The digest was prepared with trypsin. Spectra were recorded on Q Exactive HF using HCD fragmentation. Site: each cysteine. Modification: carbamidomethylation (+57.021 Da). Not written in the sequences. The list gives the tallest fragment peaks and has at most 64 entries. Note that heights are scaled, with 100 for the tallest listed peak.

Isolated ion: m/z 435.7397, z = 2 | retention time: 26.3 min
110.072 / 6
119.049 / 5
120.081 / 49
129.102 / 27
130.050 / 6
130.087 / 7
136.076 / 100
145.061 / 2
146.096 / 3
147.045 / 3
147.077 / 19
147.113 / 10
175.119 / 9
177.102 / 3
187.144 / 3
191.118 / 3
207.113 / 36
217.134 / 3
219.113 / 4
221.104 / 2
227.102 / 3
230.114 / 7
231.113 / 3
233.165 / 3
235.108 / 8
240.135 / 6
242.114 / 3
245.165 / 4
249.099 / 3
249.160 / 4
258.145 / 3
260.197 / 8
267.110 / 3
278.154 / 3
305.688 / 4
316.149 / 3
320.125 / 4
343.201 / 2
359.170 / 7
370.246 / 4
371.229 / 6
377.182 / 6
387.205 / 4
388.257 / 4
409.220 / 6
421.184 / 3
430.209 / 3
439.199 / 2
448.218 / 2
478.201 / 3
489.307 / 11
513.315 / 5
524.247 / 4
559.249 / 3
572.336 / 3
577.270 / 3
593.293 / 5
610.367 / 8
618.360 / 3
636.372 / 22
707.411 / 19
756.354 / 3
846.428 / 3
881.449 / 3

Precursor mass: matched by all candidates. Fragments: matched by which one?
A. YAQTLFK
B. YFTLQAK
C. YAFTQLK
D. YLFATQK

(C)
In terms of matched b and y ions, the counts are 4 for A, 2 for B, 7 for C and 2 for D.

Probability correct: 99%
Explained peaks: imm. F (120.081), y1-H2O (129.102), y1-NH3 (130.087), imm. Y (136.076), y1 (147.113), int AF-CO (191.118), a2 (207.113), int AF (219.113), int TQ (230.114), b2 (235.108), y2 (260.197), int TQL (343.201), int FTQ-H2O (359.170), y3-H2O (370.246), y3-NH3 (371.229), int FTQ (377.182), y3 (388.257), int AFTQ (448.218), y4 (489.307), y5-H2O (618.360), y5 (636.372), y6 (707.411)